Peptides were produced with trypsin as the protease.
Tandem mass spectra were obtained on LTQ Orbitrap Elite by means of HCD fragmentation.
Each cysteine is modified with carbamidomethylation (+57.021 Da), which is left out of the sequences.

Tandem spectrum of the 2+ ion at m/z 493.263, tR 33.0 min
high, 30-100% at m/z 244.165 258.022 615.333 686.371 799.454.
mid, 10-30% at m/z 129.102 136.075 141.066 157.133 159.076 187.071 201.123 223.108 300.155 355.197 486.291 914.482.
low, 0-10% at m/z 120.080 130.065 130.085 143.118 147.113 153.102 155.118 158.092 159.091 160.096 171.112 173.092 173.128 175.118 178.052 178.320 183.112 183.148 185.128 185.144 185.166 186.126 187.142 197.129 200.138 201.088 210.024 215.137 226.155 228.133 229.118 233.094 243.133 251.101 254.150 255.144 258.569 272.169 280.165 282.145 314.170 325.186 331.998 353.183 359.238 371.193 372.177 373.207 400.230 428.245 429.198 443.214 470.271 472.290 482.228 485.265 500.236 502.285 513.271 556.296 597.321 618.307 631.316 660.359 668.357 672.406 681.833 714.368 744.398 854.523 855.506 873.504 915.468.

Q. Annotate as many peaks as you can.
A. 129.102: y1-H2O; 130.085: y1-NH3; 147.113: y1; 157.133: internal-LA-CO; 159.076: a2; 173.092: internal-AE-CO; 185.128: internal-LA; 187.071: b2; 201.088: internal-AE; 201.123: internal-DL-CO; 215.137: internal-EL-CO; 226.155: y2-H2O; 229.118: internal-DL; 243.133: internal-EL; 244.165: y2; 282.145: b3-H2O; 300.155: b3; 314.170: internal-LAE; 353.183: b4-H2O; 355.197: y3-H2O; 371.193: b4; 372.177: internal-ELE; 373.207: y3; 400.230: y7++; 429.198: internal-DLAE; 443.214: internal-AELE; 482.228: b5-H2O; 486.291: y4; 500.236: b5; 597.321: y5-H2O; 615.333: y5; 668.357: y6-H2O; 686.371: y6; 799.454: y7; 914.482: y8

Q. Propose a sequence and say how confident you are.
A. {"ADLAELEPK": "confident, 99%"}

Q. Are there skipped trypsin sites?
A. No, none.

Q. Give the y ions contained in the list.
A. y1, y2, y3, y4, y5, y6, y7 and y8.

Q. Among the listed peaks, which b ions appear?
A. b2, b3, b4 and b5.

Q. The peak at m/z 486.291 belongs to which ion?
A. The ion y4 accounts for m/z 486.291: the last 4 residues (LEPK), charge 1+.